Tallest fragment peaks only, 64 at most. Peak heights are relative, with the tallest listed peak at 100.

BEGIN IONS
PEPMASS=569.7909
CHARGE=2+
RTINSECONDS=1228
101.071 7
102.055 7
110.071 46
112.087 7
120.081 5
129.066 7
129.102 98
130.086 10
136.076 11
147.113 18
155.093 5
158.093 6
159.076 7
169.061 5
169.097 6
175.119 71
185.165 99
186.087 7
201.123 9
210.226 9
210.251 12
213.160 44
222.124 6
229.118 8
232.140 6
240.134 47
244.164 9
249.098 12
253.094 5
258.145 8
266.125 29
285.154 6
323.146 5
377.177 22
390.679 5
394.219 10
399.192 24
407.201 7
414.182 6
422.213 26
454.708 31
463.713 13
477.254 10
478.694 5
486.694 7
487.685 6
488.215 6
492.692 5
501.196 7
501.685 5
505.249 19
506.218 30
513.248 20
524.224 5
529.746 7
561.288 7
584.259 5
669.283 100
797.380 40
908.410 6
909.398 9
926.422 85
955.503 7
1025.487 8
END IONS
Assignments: 669.283 -> y5, 185.165 -> a2, 926.422 -> y7, 175.119 -> y1, 240.134 -> int(EK-H2O), 213.160 -> b2, 797.380 -> y6, 454.708 -> y7-H2O++, 506.218 -> y4, 399.192 -> y6++, 377.177 -> y3, 513.248 -> y8++, 463.713 -> y7++, 136.076 -> imm. Y, 909.398 -> y7-NH3, 201.123 -> int(VE-CO), 258.145 -> int(EK), 229.118 -> int(VE), 1025.487 -> y8, 102.055 -> imm. E, 112.087 -> imm. R-NH3, 908.410 -> y7-H2O, 158.093 -> y1-NH3, 390.679 -> y6-NH3++
Interpretation: LVEKYESDR [very high]
Chemical formula: C49H79N13O18 | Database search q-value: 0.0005 | Protein match: Protein disulfide-isomerase A5 (Pdia5, Q921X9) | Position in protein: 482-490 | Precursor neutral mass: 1137.567 Da

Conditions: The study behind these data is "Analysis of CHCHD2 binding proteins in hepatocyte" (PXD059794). Taxonomy: Mus musculus. The study seeks proteins that bind CHCHD2 in liver cells. Human CHCHD2 was overexpressed in primary mouse hepatocytes by adenovirus, and lysates were immunoprecipitated with an anti-CHCHD2 antibody or with rabbit IgG as a control. Bound proteins were identified by proteomics. Sample details: material: primary hepatocytes; genotype: overexpression of human CHCHD2 (adenovirus); extract: co-immunoprecipitation eluate. The protein sample was treated with trypsin for digestion. Source instrument: Q Exactive HF.